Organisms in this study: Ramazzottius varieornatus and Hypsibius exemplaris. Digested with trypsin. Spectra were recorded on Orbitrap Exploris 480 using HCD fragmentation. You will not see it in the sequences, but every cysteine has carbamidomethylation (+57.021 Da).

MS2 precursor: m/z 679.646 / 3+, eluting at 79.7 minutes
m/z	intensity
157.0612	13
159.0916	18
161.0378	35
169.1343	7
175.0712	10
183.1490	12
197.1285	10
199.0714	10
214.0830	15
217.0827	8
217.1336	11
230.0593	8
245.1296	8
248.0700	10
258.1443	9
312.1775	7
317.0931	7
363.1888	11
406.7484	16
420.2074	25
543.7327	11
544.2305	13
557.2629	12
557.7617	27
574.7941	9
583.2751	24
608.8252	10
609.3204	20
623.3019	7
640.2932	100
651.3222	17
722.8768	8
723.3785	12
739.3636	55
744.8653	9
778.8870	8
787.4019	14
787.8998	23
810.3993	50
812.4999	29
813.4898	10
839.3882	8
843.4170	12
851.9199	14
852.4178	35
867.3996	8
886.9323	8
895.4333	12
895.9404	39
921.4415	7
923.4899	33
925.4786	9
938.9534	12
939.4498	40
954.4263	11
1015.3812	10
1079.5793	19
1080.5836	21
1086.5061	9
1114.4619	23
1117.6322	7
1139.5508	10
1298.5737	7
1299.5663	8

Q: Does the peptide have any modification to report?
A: No modifications to list.

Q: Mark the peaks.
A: 363.1888 y3+, 420.2074 y4+, 583.2751 y5+, 640.2932 y6+, 739.3636 y7+, 810.3993 y8+, 923.4899 y9+, 1079.5793 y11+, 608.8252 y12++, 722.8768 y14++, 787.4019 y15++, 851.9199 y16++, 895.4333 y17++, 938.9534 y18++, 248.0700 b2+, 1015.3812 b9+, 1114.4619 b10+, 1298.5737 b12+, 258.1443 y2-H2O+, 778.8870 y15-NH3++, 843.4170 y16-NH3++, 886.9323 y17-NH3++, 230.0593 b2-H2O+, 317.0931 b3-H2O+, 157.0612 internal-SS-H2O, 175.0712 internal-SS, 199.0714 internal-SE-H2O, 217.0827 internal-SE, 723.3785 y14++ iso1, 787.8998 y15++ iso1, 1080.5836 y11+ iso1, 1299.5663 b12+ iso1

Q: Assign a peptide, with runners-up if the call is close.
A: CSSEELDHGVLAVGYGSEK 0.99